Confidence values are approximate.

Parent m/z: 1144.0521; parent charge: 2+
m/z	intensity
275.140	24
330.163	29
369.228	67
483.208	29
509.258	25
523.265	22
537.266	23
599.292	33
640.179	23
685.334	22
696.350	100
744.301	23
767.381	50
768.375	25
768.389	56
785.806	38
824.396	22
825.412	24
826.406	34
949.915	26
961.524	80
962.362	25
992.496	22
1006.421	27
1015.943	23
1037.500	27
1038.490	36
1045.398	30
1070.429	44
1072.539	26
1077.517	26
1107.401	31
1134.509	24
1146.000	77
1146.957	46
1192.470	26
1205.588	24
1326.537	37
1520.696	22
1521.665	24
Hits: {"AAAPQAWAGPM(ox)EEPPQAQAPPR": "90%"}
Modifications: oxidation on M11 | Molecular formula: C100H151N29O31S | Calculated monoisotopic mass: 2286.0852 Da | Error: +2.0 ppm | Intensity explained: 29% | Cleavages seen: 7 of 21 | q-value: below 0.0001 | From protein: Drebrin (DBN1, Q16643) | Protein positions: 391-412 | Organism: Homo sapiens | Neutral mass: 2286.090 Da | Order taken from the database: P4-W7, P10-E13, Q16-A19, P20-R22
Peak assignments:
y3: 369.228
b7: 696.350
b8: 767.381
b9: 824.396
y9: 961.524
y19^2: 1037.500
y10-H2O: 1072.539
b15: 1520.696

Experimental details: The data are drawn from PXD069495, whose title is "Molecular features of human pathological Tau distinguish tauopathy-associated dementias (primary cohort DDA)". Taxon: Homo sapiens. The sample: material: cerebral cortex; clinical group: chronic traumatic encephalopathy; extract: sarkosyl-insoluble fraction. Digestion was done with trypsin. MS/MS acquired on timsTOF Pro.